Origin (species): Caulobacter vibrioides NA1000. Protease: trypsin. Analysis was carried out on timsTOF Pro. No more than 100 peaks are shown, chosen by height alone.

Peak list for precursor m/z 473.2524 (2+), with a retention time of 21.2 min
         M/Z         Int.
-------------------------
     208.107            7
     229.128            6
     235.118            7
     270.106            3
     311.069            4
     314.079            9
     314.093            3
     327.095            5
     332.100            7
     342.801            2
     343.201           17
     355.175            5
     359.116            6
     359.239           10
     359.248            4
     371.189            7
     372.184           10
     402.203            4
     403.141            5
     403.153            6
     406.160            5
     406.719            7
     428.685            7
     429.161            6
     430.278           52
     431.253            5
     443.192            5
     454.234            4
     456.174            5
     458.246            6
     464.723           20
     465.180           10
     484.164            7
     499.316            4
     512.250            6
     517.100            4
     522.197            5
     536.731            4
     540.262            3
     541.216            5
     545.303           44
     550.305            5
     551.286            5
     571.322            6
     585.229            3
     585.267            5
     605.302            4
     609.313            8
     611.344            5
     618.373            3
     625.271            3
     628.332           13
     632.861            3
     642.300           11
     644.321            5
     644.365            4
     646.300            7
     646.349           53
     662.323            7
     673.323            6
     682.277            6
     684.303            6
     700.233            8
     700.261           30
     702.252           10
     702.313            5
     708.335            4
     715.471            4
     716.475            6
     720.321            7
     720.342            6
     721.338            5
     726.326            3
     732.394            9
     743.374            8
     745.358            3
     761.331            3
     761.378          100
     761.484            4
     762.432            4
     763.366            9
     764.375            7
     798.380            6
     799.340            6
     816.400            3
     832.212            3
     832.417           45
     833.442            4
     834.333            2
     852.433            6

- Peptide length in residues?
  9 residues long.

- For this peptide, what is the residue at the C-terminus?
  Arginine, i.e. R.

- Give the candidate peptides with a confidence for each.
  LADTDALAR
Posterior probability: 99%

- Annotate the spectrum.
  229.128: y2-NH3
359.239: y3
371.189: int DALA
372.184: y7-H2O(2+)
430.278: y4
545.303: y5
628.332: y6-H2O
646.349: y6
743.374: y7-H2O
761.378: y7
832.417: y8

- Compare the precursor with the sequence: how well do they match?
  Using the theoretical m/z of 473.2536, one obtains an error of -2.6 ppm.

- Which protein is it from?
  Outer membrane protein (CCNA_01956, A0A0H3C8M2), residues 198 to 206.